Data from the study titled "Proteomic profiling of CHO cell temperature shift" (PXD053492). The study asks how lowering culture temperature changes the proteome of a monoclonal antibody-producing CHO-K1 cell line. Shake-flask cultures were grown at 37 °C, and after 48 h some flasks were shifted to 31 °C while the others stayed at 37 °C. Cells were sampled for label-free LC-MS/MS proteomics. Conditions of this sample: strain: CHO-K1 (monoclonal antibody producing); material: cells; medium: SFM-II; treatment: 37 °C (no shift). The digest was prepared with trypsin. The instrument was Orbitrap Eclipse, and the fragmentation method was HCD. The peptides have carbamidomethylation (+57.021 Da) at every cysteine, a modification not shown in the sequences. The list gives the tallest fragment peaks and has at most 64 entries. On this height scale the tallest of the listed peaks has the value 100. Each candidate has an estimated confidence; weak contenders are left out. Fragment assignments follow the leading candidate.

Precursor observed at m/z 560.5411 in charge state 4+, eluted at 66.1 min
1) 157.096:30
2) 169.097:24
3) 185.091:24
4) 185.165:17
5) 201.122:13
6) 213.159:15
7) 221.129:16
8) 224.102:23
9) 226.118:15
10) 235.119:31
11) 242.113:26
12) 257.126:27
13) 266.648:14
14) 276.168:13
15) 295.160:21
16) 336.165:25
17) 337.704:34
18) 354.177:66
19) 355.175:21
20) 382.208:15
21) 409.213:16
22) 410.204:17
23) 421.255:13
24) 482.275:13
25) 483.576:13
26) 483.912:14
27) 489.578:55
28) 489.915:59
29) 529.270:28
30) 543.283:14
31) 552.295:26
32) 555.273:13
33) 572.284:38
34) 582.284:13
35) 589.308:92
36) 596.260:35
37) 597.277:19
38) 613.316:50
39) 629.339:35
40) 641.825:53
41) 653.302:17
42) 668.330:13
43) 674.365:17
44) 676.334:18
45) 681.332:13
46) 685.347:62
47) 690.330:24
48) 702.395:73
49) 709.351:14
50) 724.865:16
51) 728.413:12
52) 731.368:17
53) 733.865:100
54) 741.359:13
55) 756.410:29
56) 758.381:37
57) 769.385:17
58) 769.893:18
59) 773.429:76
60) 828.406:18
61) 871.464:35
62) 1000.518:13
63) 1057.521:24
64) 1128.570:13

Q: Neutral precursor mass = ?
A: Using (m/z − 1.00728) × 4, the mass is 2238.135 Da.

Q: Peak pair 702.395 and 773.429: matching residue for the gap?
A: They sit 71.034 apart, and that matches alanine (A) (residue mass 71.037).

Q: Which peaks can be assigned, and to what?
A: 257.126 -> y2 +HT, 354.177 -> y3 +P, 482.275 -> y4 +K, 629.339 -> y5 +F, 758.381 -> y6 +E, 871.464 -> y7 +L, 1000.518 -> y8 +E, 1057.521 -> y9 +G, 529.270 -> y9++, 1128.570 -> y10 +A, 613.316 -> y11++ +P, 409.213 -> y11+++, 641.825 -> y12++ +G, 685.347 -> y13++ +S, 733.865 -> y14++ +P, 489.578 -> y14+++, 769.385 -> y15++ +A, 276.168 -> b2 +KF, 266.648 -> b4++ +QQ, 589.308 -> b5 +G, 295.160 -> b5++, 702.395 -> b6 +I, 773.429 -> b7 +A, 336.165 -> y3-H2O, 741.359 -> y6-NH3, 724.865 -> y14-H2O++, 572.284 -> b5-NH3, 756.410 -> b7-NH3, 676.334 -> b14-NH3++, 157.096 -> int(PS-CO), 169.097 -> int(AP), 185.091 -> int(PS), 224.102 -> int(PSG-H2O), 226.118 -> int(GPA), 235.119 -> int(PH), 242.113 -> int(PSG), 410.204 -> int(PSGPA), 489.915 -> y14+++ M+1, 769.893 -> y15++ M+1

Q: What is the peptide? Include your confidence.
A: KFQQGIAPSGPAGELEFKPHT
Reliability: 99%
Other contenders: none close

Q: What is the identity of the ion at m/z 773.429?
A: m/z 773.429, ion b7, the first 7 residues (KFQQGIA), charge 1+.

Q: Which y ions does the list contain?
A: y2, y3, y4, y5, y6, y7, y8, y9, y10, y11, y12, y13, y14 and y15.

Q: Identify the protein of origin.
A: Nucleobindin 2 (A0A8C2LRY5), residues 400 to 420.

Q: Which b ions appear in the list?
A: b2, b4, b5, b6 and b7.